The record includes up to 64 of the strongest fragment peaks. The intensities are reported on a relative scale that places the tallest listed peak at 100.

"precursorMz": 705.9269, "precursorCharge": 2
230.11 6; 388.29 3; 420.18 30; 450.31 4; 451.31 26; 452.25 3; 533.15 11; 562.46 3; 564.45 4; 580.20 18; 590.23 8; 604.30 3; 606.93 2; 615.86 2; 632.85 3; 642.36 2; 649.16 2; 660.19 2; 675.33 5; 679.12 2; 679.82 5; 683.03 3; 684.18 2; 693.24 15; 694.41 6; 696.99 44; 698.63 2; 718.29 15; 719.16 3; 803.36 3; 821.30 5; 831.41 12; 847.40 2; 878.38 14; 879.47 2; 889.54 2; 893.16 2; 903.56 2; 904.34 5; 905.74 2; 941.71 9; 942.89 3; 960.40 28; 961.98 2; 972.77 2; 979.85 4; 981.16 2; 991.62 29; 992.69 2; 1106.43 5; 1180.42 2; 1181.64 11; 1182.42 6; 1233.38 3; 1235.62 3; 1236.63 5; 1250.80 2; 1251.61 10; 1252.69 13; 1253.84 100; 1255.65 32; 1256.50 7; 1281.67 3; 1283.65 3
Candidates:
#1 (+304.21)-DLGQLEK(+304.21) - 99%
Molecular formula: C50[13C]14H109N11[15N]4O19
Calculated mass: 1409.8375 Da
Precursor error: +1.2 ppm
Explained intensity: 48%
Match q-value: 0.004
Source protein: Dystrophin (DMD, P11532)
Organism: Homo sapiens
Observed mass: 1409.839 Da
Residues the ladder does not order: none
Assigned peaks:
b1: 420.18
y1: 451.31
y1 isotope: 452.25
b2: 533.15
y2: 580.20
b3: 590.23
y3-18: 675.33
y3: 693.24
y3 isotope: 694.41
p-18^2: 696.99
b4: 718.29
b4 isotope: 719.16
y4: 821.30
b5: 831.41
y5: 878.38
y5 isotope: 879.47
b6: 960.40
y6: 991.62
y6 isotope: 992.69

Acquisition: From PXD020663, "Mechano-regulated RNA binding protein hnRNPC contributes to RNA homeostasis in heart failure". Biological source: Homo sapiens. Digest: trypsin. Spectra from Orbitrap Fusion Lumos, fragmentation method CID. Fragment m/z values are accurate only to about 0.5.